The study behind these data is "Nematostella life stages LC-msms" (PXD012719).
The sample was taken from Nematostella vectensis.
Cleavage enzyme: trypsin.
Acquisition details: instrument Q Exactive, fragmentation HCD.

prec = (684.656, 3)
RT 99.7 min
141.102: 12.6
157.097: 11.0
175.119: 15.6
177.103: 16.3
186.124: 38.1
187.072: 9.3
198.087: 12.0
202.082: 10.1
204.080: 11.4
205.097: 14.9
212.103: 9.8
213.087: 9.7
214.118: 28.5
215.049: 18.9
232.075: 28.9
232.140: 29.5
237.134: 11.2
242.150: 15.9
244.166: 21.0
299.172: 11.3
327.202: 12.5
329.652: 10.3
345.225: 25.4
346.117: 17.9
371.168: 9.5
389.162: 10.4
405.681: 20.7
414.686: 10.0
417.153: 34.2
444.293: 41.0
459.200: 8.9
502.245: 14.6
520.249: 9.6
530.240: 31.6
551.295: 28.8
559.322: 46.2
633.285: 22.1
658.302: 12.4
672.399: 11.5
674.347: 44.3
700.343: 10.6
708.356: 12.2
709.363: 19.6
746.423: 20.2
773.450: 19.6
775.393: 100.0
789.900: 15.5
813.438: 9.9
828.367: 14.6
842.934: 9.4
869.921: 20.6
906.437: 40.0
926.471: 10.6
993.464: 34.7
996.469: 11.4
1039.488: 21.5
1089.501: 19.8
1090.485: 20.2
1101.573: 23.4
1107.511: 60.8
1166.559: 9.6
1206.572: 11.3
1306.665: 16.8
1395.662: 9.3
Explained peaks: 175.119 y1, 232.140 y2, 345.225 y3, 444.293 y4, 559.322 y5, 674.347 y6, 775.393 y7, 906.437 y8, 993.464 y9, 1107.511 y10, 1206.572 y11, 232.075 b2, 346.117 b4, 417.153 b5, 530.240 b6, 658.302 b7, 1089.501 y10-H2O, 1090.485 y10-NH3, 828.367 b9-H2O, 204.080 a2, 389.162 a5, 502.245 a6, 186.124 int(VN-CO), 202.082 int(NS), 214.118 int(VN), 242.150 int(IQ), 299.172 int(GGAI)
Sequence: AC[Carbamidomethyl]GGAIQTSVNSMTDDVLGR
Reliability: 99%
Mods: carbamidomethylation on C2
Molecular formula: C81H138N26O32S2
Theoretical neutral mass: 2050.9412 Da
Organism: Nematostella vectensis
Observed mass: 2050.946 Da
Residues whose order the peaks leave open: A1-C2, T8-S9